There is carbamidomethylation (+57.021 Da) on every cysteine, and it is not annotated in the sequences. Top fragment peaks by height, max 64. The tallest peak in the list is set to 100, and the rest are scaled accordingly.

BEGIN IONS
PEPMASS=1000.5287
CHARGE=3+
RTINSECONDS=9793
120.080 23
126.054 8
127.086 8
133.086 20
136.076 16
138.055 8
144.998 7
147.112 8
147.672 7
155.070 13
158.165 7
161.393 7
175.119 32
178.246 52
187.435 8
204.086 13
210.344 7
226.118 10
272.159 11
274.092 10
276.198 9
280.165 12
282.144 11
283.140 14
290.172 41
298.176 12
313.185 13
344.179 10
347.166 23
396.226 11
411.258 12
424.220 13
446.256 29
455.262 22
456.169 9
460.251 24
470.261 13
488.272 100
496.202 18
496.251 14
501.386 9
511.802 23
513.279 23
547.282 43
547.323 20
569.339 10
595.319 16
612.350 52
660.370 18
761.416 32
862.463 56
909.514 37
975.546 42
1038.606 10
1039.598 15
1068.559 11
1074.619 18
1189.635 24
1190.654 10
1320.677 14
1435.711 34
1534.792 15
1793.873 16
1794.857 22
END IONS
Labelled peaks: 175.119 = y(1) | 347.166 = y(3) | 460.251 = y(4) | 547.282 = y(5) | 660.370 = y(6) | 761.416 = y(7) | 862.463 = y(8) | 975.546 = y(9) | 488.272 = y(9)++ | 1074.619 = y(10) | 1189.635 = y(11) | 595.319 = y(11)++ | 1320.677 = y(12) | 1435.711 = y(13) | 1534.792 = y(14) | 1793.873 = y(17) | 513.279 = b(4) | 612.350 = b(5) | 909.514 = b(8) | 455.262 = b(8)++ | 511.802 = b(9)++ | 547.323 = b(10)++ | 283.140 = b(2)-NH3 | 496.251 = b(4)-NH3 | 446.256 = b(8)-H2O++ | 280.165 = internal VPT-H2O | 298.176 = internal VPT | 313.185 = internal NVV | 411.258 = internal PTVL
Putative IDs:
* [+43.0058]-KQNVVPTVLALGSDVDMDVLTTLSLGDR 0.55
* K[+43.0058]QNVVPTVLALGSDVDMDVLTTLSLGDR 0.35
Too few site-determining ions to place the modification firmly.
From protein: Collagen alpha-2(VI) chain (COL6A2, P12110); Protein's organism: Homo sapiens

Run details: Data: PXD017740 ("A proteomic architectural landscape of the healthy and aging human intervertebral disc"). Species: Homo sapiens. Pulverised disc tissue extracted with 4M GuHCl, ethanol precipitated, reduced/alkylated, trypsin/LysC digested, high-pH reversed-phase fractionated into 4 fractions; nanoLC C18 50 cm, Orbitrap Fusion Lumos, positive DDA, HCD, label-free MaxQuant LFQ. The sample was digested using trypsin. Mass spectrometer: Orbitrap Fusion Lumos. Fragmentation method: HCD.